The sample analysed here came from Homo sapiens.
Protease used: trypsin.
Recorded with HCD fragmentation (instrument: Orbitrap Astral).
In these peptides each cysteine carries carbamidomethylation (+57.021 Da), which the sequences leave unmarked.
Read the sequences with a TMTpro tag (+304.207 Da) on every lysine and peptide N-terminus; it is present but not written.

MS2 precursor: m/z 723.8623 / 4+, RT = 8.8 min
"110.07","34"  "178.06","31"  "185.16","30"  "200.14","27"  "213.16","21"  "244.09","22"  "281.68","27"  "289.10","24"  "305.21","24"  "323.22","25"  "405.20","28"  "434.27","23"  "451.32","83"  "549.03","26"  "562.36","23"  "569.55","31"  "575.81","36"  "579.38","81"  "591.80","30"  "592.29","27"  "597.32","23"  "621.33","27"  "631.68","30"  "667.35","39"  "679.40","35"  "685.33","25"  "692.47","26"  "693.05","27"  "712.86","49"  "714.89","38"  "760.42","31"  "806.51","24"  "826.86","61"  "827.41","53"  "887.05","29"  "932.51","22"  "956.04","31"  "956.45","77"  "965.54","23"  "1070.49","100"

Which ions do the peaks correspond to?
451.32 y1 +K
579.38 y2 +Q
692.47 y3 +L
806.51 y4 +N
592.29 y7(2+) +GCC
685.33 y9(2+) +AD
597.32 b2 +EY
827.41 b4 +TE
956.45 b5 +E
1070.49 b6 +N
562.36 y2-NH3
281.68 y2-NH3(2+)
185.16 int LV-CO
213.16 int LV
244.09 int EN
305.21 intact tag

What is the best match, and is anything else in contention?
EYTEENIQLVADGCCNLQK - 99%

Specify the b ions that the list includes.
b2, b4, b5 and b6.